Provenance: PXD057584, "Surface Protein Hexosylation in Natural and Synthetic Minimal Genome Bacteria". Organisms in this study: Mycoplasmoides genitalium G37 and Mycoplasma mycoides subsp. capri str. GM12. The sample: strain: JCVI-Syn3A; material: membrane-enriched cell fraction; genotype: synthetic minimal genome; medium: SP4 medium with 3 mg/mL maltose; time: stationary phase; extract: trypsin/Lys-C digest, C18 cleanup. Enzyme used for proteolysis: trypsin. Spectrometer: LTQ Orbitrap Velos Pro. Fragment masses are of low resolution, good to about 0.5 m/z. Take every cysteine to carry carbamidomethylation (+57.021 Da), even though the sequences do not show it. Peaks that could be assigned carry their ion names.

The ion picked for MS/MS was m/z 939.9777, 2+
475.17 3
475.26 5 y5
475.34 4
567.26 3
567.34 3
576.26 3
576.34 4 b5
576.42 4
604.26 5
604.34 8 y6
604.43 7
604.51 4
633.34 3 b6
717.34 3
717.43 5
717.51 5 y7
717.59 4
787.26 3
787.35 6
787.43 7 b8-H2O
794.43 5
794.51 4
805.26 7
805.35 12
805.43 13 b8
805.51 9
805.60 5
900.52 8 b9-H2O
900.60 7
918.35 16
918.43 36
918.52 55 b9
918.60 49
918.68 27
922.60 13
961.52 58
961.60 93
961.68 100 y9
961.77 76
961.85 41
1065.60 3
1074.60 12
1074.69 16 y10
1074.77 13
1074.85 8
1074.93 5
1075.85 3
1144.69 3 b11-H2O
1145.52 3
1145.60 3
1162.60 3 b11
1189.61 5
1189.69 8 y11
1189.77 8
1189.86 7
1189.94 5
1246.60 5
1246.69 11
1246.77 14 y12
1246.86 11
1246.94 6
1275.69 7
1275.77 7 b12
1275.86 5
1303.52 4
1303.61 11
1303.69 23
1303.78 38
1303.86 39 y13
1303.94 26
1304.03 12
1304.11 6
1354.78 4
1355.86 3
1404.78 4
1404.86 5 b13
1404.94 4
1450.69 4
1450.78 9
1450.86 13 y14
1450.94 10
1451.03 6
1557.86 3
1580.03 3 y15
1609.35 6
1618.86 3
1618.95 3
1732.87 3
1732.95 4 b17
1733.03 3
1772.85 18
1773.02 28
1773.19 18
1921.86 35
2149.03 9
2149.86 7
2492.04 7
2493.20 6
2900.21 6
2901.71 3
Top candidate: VAEEFGGDIPFIEGSAIK
How sure: 90%
Also possible: none close
Modified residues: none
Calculated monoisotopic mass: 1877.9411 Da
Precursor error: -0.1 ppm
Bonds covered: 11 of 17
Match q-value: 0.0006